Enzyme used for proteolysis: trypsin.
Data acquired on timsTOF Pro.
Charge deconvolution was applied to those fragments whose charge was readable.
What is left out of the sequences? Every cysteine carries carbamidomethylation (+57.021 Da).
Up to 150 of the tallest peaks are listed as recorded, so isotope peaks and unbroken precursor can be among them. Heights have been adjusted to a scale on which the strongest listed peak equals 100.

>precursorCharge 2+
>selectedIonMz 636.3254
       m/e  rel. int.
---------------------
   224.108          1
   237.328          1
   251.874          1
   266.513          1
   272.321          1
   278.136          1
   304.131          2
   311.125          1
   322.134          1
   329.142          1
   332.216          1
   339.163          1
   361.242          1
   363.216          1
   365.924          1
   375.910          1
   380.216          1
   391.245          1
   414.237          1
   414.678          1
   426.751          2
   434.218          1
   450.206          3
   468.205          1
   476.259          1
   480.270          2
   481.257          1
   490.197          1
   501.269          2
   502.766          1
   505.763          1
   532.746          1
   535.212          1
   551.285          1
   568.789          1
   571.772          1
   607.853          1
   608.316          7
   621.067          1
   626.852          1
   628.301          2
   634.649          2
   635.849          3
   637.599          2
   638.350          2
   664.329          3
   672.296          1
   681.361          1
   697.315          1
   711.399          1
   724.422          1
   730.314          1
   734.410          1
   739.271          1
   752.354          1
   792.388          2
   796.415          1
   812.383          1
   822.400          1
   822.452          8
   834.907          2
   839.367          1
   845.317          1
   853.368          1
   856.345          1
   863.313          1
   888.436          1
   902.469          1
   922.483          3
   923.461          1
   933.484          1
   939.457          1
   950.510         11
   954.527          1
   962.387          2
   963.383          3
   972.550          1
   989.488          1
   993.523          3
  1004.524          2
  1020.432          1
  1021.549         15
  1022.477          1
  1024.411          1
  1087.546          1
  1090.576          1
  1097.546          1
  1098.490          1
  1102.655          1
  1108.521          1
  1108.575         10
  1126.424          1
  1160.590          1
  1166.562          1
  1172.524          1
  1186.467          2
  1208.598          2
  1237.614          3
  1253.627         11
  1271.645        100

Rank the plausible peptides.
YSAQK[hydroxyisobutyryl]QFWK, 0.90

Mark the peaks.
m/z 608.316: y4
m/z 822.452: y5
m/z 950.510: y6
m/z 1021.549: y7
m/z 1108.575: y8
m/z 322.134: b3
m/z 450.206: b4
m/z 664.329: b5
m/z 792.388: b6
m/z 939.457: b7
m/z 933.484: y6-17
m/z 1004.524: y7-17
m/z 502.766: y7-17^2+
m/z 1090.576: y8-18
m/z 304.131: b3-18
m/z 1108.521: b8-17
m/z 1271.645: prec
m/z 414.237: AQK[hydroxyisobutyryl] internal
m/z 501.269: SAQK[hydroxyisobutyryl] internal

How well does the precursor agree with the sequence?
Referenced to the computed m/z of 636.3246, the error is +1.3 ppm.